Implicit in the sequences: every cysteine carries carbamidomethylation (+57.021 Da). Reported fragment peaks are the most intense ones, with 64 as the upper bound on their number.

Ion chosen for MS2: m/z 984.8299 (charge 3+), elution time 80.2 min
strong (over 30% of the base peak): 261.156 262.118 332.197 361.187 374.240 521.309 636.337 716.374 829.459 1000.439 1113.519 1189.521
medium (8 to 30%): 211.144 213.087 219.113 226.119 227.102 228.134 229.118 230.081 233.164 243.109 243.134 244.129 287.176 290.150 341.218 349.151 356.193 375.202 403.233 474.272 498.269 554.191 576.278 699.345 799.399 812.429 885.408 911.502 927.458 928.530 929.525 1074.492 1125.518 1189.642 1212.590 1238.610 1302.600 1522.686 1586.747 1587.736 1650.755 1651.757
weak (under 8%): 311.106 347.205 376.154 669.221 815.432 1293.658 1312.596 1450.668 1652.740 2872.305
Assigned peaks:
- 261.156: y2 +NK
- 374.240: y3 +I
- 521.309: y4 +F
- 636.337: y5 +D
- 799.399: y6 +Y
- 927.458: y7 +Q
- 1074.492: y8 +M(ox)
- 1189.521: y9 +D
- 1302.600: y10 +I
- 1650.755: y13 +SNF
- 332.197: b3 +IAF
- 403.233: b4 +A
- 474.272: b5 +A
- 716.374: b7 +NQ
- 829.459: b8 +L
- 928.530: b9 +V
- 1189.642: b11 +FN
- 244.129: y2-NH3
- 1125.518: y9-CH4SO
- 1238.610: y10-CH4SO
- 1586.747: y13-CH4SO
- 699.345: b7-NH3
- 812.429: b8-NH3
- 911.502: b9-NH3
- 219.113: internal-AF
- 228.134: internal-NI
- 229.118: internal-ID
- 243.109: internal-NQ
- 262.118: internal-FN
- 290.150: internal-AFA
- 341.218: internal-QLV
- 349.151: internal-SNF
- 356.193: internal-NQL
- 361.187: internal-VFN
- 375.202: internal-FNI
- 376.154: internal-IDM(ox)
- 554.191: internal-DM(ox)QY
- 1651.757: y13 isotope
Top hit: IAFAANQLVFNISNFIDM(ox)QYDFINK
How sure: high
PTMs: oxidation on M18 | Chemical formula: C137H202N32O39S | Calculated mass: 2951.4528 Da | Matched intensity: 73% | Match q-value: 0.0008 | Taxon: Acetivibrio thermocellus

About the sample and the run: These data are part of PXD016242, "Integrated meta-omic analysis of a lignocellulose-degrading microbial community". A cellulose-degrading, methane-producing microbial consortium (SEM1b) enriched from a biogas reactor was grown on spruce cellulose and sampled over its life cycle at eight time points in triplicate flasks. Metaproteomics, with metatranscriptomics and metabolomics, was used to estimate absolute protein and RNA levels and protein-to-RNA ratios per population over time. The proteins had been digested by trypsin. MS/MS on Q Exactive, fragmentation by HCD.